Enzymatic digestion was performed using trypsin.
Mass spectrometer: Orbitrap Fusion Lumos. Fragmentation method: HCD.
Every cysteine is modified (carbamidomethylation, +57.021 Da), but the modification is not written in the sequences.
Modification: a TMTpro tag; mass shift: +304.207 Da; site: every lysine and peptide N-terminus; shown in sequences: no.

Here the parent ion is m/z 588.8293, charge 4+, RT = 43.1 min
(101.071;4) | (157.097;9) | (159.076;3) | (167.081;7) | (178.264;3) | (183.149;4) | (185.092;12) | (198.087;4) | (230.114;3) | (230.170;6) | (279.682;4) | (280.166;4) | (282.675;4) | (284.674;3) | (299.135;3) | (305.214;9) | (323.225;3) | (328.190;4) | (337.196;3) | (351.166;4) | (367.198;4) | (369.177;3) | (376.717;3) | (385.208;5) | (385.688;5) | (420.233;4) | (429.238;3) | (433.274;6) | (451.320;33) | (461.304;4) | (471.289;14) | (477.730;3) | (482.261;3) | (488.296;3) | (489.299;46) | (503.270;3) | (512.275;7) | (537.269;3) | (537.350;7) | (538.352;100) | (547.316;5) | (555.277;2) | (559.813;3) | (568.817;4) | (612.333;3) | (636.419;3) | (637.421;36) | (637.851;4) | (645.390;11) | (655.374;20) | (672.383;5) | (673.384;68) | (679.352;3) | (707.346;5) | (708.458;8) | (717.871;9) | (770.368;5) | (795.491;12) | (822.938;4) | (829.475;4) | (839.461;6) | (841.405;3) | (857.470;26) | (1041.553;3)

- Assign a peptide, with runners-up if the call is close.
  {"PSPSPSPSLSSTQSAVSK": "99%"}

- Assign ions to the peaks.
  101.071 is imm Q; 157.097 is internal SP-CO; 159.076 is internal SA; 167.081 is internal SP-H2O; 185.092 is internal SP; 230.114 is internal TQ; 305.214 is tag ion; 369.177 is internal SPSP; 385.208 is internal SPSL; 451.320 is y1; 461.304 is a2; 471.289 is b2-H2O; 482.261 is internal PSPSL; 489.299 is b2; 538.352 is y2; 547.316 is y8-H2O++; 637.421 is y3; 645.390 is a4; 655.374 is b4-H2O; 673.384 is b4; 708.458 is y4; 795.491 is y5; 829.475 is a6; 839.461 is b6-H2O; 857.470 is b6; 1041.553 is b8

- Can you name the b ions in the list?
  b2, b4, b6 and b8.

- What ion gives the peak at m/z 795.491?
  m/z 795.491 represents y5, namely the last 5 residues (SAVSK), charge 1+.

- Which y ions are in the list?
  y1, y2, y3, y4 and y5.